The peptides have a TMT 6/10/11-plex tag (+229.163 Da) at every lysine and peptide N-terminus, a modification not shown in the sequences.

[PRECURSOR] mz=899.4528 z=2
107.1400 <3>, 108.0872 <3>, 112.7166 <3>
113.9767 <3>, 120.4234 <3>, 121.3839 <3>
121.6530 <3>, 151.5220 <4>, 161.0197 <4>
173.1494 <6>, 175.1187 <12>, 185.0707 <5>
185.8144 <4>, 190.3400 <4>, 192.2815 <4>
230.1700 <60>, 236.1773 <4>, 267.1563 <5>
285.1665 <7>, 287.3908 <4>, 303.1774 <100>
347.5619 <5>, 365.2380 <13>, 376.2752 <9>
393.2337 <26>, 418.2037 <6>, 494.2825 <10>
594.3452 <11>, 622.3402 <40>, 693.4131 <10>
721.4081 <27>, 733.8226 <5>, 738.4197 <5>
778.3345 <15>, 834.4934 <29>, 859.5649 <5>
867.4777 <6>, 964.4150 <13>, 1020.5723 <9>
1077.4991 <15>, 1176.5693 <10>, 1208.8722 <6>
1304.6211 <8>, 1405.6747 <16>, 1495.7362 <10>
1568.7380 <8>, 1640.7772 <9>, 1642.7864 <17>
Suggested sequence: YTQVLWSGSEDQR 99%
Mods: only the fixed ones; Molecular formula: C76[13C]4H121N20[15N]O26; Monoisotopic mass: 1796.8896 Da; Error: +0.8 ppm; Backbone bonds with an ion: 9 of 12; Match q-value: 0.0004; Observed mass: 1796.891 Da; Residues the ladder does not order: S7-E10
Fragment assignments:
ion	m/z
y1	175.1187
cleaved tag	230.1700
y2-H2O	285.1665
y2	303.1774
a1	365.2380
b1	393.2337
y3	418.2037
b2	494.2825
a3	594.3452
b3	622.3402
a4	693.4131
b4	721.4081
y7	778.3345
b5	834.4934
y8	964.4150
b6	1020.5723
y9	1077.4991
y10	1176.5693
y11	1304.6211
y12	1405.6747
b11	1495.7362

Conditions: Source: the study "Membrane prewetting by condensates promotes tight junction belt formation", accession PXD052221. The sample derives from Canis lupus familiaris. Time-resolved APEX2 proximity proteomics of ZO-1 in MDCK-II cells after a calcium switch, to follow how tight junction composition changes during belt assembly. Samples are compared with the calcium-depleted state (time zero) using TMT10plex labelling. Recorded for this sample: strain: MDCK-II. The proteins were cleaved with trypsin. Data acquired on Orbitrap Fusion Lumos.